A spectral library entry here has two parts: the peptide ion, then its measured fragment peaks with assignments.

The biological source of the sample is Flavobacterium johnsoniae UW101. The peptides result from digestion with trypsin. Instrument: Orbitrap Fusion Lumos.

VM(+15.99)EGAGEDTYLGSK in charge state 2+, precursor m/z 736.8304
128.440|4
129.102|12 [y1-H2O]
131.113|4
132.830|4
141.143|4
141.352|4
142.984|4
145.953|3
147.112|8 [y1]
147.928|4
155.117|7
166.078|8
166.086|100
183.112|9 [b2-CH4SO]
187.071|5 [internal EG]
230.084|7
234.144|10 [y2]
247.110|51 [b2]
277.085|14 [internal M(+15.99)E]
291.128|5
291.166|33 [y3]
312.155|11 [b3-CH4SO]
325.242|5
334.106|10 [internal M(+15.99)EG]
341.826|6
350.883|5
376.153|12 [b3]
404.250|30 [y4]
567.313|8 [y5]
668.360|18 [y6]
669.286|6
695.828|9
704.831|15 [parent-CH4SO^2]
783.386|18 [y7]
912.430|6 [y8]
913.433|9
923.083|6
969.449|46 [y9]
1004.454|6
1013.547|6
1040.489|22 [y10]
1062.438|6
1079.510|6
1097.507|56 [y11]
1208.537|20 [y12-H2O]
1226.550|55 [y12]
1248.448|6
Confidence: 99%

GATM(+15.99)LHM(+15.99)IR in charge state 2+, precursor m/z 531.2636
102.517|7
108.958|7
110.071|11 [Imm-H]
114.133|7
129.065|11 [b2]
129.101|46
130.085|10
136.075|13
139.873|8
147.112|27
150.496|8
157.096|14
159.255|9
163.090|8
175.118|32 [y1]
179.678|9
184.108|10
184.437|10
185.092|13
212.102|21 [b3-H2O]
224.031|11
246.497|13
248.160|16
272.171|39
288.202|20 [y2]
335.191|13
359.136|19 [b4-H2O]
371.240|23 [y3-CH4SO]
376.977|11
377.148|11 [b4]
384.711|26 [y6-CH4SO^2]
392.190|13
394.230|13
416.710|14 [y6^2]
426.232|26 [b5-CH4SO]
435.236|72 [y3]
467.232|25 [y7^2]
467.267|44
490.260|28
499.266|100 [parent-CH4SO^2]
499.760|98
508.299|39 [y4-CH4SO]
565.255|21
572.296|72 [y4]
577.570|11
621.381|38 [y5-CH4SO]
685.381|48 [y5]
704.417|18
768.418|21 [y6-CH4SO]
771.397|12
807.009|13
832.416|22 [y6]
841.856|12
847.448|19
Confidence: 99%

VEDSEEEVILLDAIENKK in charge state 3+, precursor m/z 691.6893
167.349|5
183.113|9
186.087|5
189.370|5
199.071|9 [internal SE-H2O]
199.126|6
199.180|9
201.123|100 [a2]
213.159|8 [internal VI]
217.081|10 [internal SE]
226.118|7
227.065|6
229.118|52 [b2]
230.885|5
241.081|13 [internal EE-H2O]
243.133|7 [internal IE]
256.144|8
259.092|24 [internal EE]
275.207|11 [y2]
284.139|14
314.097|13 [internal EDS-H2O]
332.109|12 [internal EDS]
342.200|11 [internal EVI]
344.144|10 [b3]
346.126|7 [internal SEE]
389.249|19 [y3]
396.259|6
413.236|8 [internal LLDA]
425.129|10
443.139|10
461.150|11 [internal EDSE]
469.193|7
475.166|9 [internal SEEE]
500.281|7 [y4-H2O]
518.292|22 [y4]
572.180|12
574.231|6
590.192|22
612.723|6
631.375|9 [y5]
653.237|7
671.250|15 [b6-H2O]
689.261|26 [b6]
701.220|7
702.411|22 [y6]
800.295|12 [b7-H2O]
802.343|17
813.041|6
817.440|58 [y7]
818.302|19 [b7]
821.950|7 [y14^2]
917.367|16 [b8]
919.364|7
922.979|10 [y16^2]
930.523|66 [y8]
957.550|10
1028.592|10
1043.608|81 [y9]
1156.690|70 [y10]
1255.763|22 [y11]
1384.797|12 [y12]
1385.804|15 [y12 13C]
1459.569|7
1513.858|9 [y13]
Confidence: 99%

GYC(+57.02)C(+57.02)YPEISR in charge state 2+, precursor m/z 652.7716
117.287|4
117.292|4
117.699|4
118.191|4
120.232|3
120.389|4
122.652|4
125.624|4
126.202|3
129.102|12
133.042|38 [Imm-C(cam)]
136.075|26 [Imm-Y]
139.233|5
143.081|7
147.112|5
157.133|8
161.091|5
162.457|5
171.076|10
173.128|6 [internal IS-CO]
175.118|11 [y1]
178.064|12
186.313|5
193.097|41 [a2]
200.139|5
201.087|9
201.123|8 [internal IS]
217.917|5
221.092|10 [b2]
230.085|5
237.122|11
237.135|6
247.970|5
262.151|15 [y2]
296.106|7 [internal YC(+57.02)-CO]
321.068|15 [internal C(+57.02)C(+57.02)]
324.102|11 [internal YC(+57.02)]
346.350|6
348.748|6
375.235|10 [y3]
381.122|15 [b3]
392.792|5
393.123|6
409.774|6
421.248|6
470.332|7
484.130|10 [internal YC(+57.02)C(+57.02)]
494.238|11
499.165|8
500.236|7
504.277|7 [y4]
533.723|7 [y8-H2O^2]
584.303|7 [y5-NH3]
593.302|10
601.330|100 [y5]
659.375|6
706.388|9
715.396|7
764.393|53 [y6]
777.426|19
891.384|7
924.422|72 [y7]
973.531|7
1084.453|40 [y8]
Confidence: 99%

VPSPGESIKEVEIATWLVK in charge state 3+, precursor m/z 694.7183
157.096|31
159.091|37 [Imm-W]
159.481|8
169.133|27 [a2]
175.118|28
178.219|18
185.092|20
197.128|24 [b2]
201.122|13
226.154|36
228.597|9
229.117|14
246.180|24 [y2]
254.149|100
284.124|15 [internal PGE]
288.202|70
296.044|9
303.213|13
371.153|15 [internal SPGE]
372.231|10
398.406|10
403.232|10
440.227|11
466.229|15
484.238|12 [internal PGESI]
545.344|11 [y4]
594.327|11
600.336|20 [y16^3]
662.026|11
672.446|11
711.866|11
717.427|36 [y6]
723.372|14
760.379|16
830.504|21 [y7]
847.413|62
851.977|15
900.000|50 [y16^2]
943.516|26 [y17^2]
948.461|77
959.556|30 [y8]
992.044|12 [y18^2]
992.541|17 [y18^2 13C]
1058.625|27 [y9]
1134.540|70
1187.660|30 [y10]
1315.761|21 [y11]
1820.046|15
Confidence: 99%

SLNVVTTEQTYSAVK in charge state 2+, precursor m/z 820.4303
139.900|6
140.923|7
156.121|7
165.993|6
173.128|41 [a2]
184.592|7
186.124|27 [internal NV-CO]
201.123|32 [b2]
208.653|8
214.118|24 [internal NV]
233.481|8
246.181|13 [y2]
287.404|9
313.187|8 [internal NVV]
315.167|71 [b3]
369.212|11
386.241|20 [y4-H2O]
397.208|9 [b4-NH3]
404.251|24 [y4]
414.235|39 [b4]
421.723|9
468.281|10
609.600|8
668.361|17 [y6]
796.421|19 [y7]
806.284|8
925.464|21 [y8]
945.432|10
963.449|10
966.394|9
1026.509|24 [y9]
1127.559|100 [y10]
1226.627|55 [y11]
1325.694|17 [y12]
Confidence: 99%